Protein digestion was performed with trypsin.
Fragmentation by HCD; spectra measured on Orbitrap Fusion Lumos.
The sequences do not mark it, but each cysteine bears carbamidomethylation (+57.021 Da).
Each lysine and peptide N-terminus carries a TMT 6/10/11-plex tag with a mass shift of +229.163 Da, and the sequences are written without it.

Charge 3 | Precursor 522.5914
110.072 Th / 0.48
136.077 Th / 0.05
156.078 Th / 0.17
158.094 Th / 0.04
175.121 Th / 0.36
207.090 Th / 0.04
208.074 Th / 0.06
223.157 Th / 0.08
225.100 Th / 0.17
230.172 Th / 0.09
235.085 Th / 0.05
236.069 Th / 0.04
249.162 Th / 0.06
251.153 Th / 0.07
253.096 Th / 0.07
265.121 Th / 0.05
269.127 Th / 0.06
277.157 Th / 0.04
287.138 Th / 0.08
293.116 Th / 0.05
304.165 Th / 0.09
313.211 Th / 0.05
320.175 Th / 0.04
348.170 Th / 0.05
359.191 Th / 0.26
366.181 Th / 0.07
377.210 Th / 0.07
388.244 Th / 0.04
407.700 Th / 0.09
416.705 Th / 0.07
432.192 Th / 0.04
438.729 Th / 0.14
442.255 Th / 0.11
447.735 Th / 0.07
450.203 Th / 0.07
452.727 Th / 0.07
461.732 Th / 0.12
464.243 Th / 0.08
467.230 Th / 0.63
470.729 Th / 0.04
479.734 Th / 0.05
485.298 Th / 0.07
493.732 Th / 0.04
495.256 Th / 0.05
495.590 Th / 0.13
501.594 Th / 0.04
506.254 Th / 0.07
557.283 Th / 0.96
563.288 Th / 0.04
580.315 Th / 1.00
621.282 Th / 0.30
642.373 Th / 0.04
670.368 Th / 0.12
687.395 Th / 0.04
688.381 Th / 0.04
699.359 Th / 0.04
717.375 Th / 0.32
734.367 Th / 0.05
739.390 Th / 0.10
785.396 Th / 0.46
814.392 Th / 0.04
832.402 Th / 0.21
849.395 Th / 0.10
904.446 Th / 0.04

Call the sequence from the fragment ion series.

The 3+ precursor at m/z 522.5914 corresponds to a neutral mass of 1564.752 Da.

From a start of water plus a proton (19.018), the y ions read from the C-terminal end:
y1 175.121: +156.103 = R
y2 304.165: +129.044 = E
y3 467.230: +163.065 = Y
y4 580.315: +113.085 = L/I
y5 717.375: +137.060 = H
y6 832.402: +115.027 = perhaps D
From the last y ion up to MH+: 733.36 = a gap, not read here

Take a proton (1.007) as the start and read the b series from the N-terminus:
b1 377.210: +376.203 = M(+15.99) with the terminal +229.16
b2 506.254: +129.044 = E
b3 621.282: +115.028 = D
b4 734.367: +113.085 = L/I
b5 849.395: +115.028 = perhaps D

Partial sequence: M(ox)EDL(115.028 Da)HLYER. Mass does not tell L from I, so L stands for either.

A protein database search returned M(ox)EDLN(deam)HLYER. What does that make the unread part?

Gap 115.028 -> N(deam) (115.027)
Total: 1564.739 Da calculated, 1564.752 Da from the precursor.

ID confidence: 99%
Fragment ions: y4 = 580.32; b3-CH4SO = 557.28; y3 = 467.23; Imm-H = 110.07; b5-CH4SO = 785.40; y1 = 175.12; y5 = 717.38; b3 = 621.28; y5²⁺ = 359.19; y6 = 832.40; int N(deam)H-CO = 225.10; b4-CH4SO = 670.37; b2-CH4SO = 442.26; b5 = 849.40; cleaved tag = 230.17; y2 = 304.17; y6-H2O²⁺ = 407.70; int HL-CO = 223.16; y7-H2O²⁺ = 464.24; y2-NH3 = 287.14; int HL = 251.15; b2 = 506.25; b1 = 377.21; int LN(deam)H = 366.18; int N(deam)H = 253.10; y3-NH3 = 450.20; y6²⁺ = 416.71; int LY-CO = 249.16; b4 = 734.37; Imm-Y = 136.08; int YE = 293.12; int YE-CO = 265.12; y1-NH3 = 158.09; y4-NH3 = 563.29; b6²⁺ = 493.73; y5-H2O = 699.36; int LY = 277.16; y6-H2O = 814.39